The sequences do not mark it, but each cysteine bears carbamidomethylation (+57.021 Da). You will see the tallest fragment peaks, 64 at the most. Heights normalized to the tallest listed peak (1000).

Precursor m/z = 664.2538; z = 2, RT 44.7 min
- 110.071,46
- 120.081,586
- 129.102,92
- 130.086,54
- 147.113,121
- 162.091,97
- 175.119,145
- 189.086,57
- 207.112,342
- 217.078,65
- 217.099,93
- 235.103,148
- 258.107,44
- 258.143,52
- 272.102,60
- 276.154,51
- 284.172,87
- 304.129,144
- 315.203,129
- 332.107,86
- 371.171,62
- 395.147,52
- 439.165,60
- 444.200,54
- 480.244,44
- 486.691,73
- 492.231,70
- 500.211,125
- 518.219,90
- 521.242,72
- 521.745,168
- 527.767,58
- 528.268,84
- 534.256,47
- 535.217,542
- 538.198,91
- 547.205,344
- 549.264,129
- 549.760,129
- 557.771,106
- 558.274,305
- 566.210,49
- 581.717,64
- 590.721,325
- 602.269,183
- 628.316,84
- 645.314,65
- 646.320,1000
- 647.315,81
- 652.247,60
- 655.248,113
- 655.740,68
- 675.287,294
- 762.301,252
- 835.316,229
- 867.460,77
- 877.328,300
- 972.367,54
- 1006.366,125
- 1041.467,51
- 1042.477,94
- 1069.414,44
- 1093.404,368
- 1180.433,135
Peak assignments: {"y1+": 147.11, "y2+": 284.17, "y3+": 444.20, "y5+": 602.27, "y6+": 762.30, "y7+": 877.33, "y7++": 439.17, "y8+": 1006.37, "y9+": 1093.40, "y9++": 547.21, "y10+": 1180.43, "y10++": 590.72, "b2+": 235.10, "b5+": 566.21, "y1-H2O+": 129.10, "y1-NH3+": 130.09, "y9-H2O++": 538.20, "y10-H2O++": 581.72, "b2-H2O+": 217.10, "b3-H2O+": 304.13, "a2+": 207.11, "precursor-H2O++": 655.25, "precursor-NH3++": 655.74, "int SED": 332.11, "immonium H": 110.07, "immonium F": 120.08}
Proposed peptide: FSSEDCGTCHK (99%)
Formula: C52H78N16O21S2; Mass error: -2.9 ppm; Order not fixed by the main ion series: G7-T8

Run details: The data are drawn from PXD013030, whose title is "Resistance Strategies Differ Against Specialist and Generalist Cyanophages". The sample: organism: Synechococcus; treatment: cyanophage infection. The protease used was trypsin. Run on Q Exactive, fragmented with HCD.